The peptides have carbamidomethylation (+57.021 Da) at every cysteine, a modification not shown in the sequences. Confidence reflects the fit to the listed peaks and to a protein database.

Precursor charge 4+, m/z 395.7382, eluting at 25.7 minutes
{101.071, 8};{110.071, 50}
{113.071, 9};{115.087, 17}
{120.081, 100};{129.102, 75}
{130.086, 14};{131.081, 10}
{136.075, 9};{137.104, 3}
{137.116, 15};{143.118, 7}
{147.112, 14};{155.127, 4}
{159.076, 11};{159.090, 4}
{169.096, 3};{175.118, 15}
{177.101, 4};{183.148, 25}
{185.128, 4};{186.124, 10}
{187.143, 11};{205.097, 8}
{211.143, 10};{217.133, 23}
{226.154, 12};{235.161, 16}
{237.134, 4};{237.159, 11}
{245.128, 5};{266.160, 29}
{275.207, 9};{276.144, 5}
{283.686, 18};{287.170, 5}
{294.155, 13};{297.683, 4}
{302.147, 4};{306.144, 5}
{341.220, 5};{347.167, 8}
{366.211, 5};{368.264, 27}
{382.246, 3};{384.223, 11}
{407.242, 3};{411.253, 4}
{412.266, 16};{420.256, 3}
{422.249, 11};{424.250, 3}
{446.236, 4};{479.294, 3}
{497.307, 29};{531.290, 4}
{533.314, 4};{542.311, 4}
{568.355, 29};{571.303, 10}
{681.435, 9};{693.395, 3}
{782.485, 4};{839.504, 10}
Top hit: TGKPLPFGTLGVHKK (0.99)
Elemental formula: C74H122N20O18
Matched intensity: 72%
Bonds covered: 12 of 14
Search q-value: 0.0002
Measured neutral mass: 1578.924 Da
Order not fixed by the main ion series: T1-G2, G11-V12
Peak labels:
mz,ion
110.071,Imm-H
120.081,Imm-F
129.102,y1-H2O
130.086,y1-NH3
131.081,a2
147.112,y1
159.076,b2
177.101,int. FG-CO
183.148,int. PL-CO
186.124,int. GK
205.097,int. FG
211.143,int. PL
217.133,int. PF-CO
226.154,int. KP
237.134,int. VH
245.128,int. PF
266.160,int. HK
275.207,y2
287.170,b3
294.155,int. GVH
297.683,b6²⁺
302.147,int. PFG
306.144,int. FGT
341.220,y6²⁺
366.211,b4-H2O
384.223,b4
411.253,y8-H2O²⁺
412.266,y3
420.256,y8²⁺
422.249,int. GVHK
479.294,b5-H2O
497.307,b5
533.314,y10-H2O²⁺
542.311,y10²⁺
568.355,y5
681.435,y6
782.485,y7
839.504,y8

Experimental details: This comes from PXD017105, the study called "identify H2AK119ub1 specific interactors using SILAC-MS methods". Organism: Homo sapiens. The study seeks nuclear proteins that bind specifically to nucleosomes carrying H2A lysine 119 monoubiquitination. Immobilised unmodified H2A or H2AK119ub1 mononucleosomes were incubated with SILAC light or heavy 293T nuclear extracts, and the pull-downs were combined and analysed in forward and label-swapped reverse experiments, each in duplicate. Sample details: strain: HEK293T; material: nuclear extract pull-down; extract: mononucleosome pull-down, in-gel digest; bait: H2AK119ub1 mononucleosome and unmodified H2A mononucleosome mixed. The peptides come from proteins digested with trypsin. The spectra come from Q Exactive, and fragmentation was by HCD.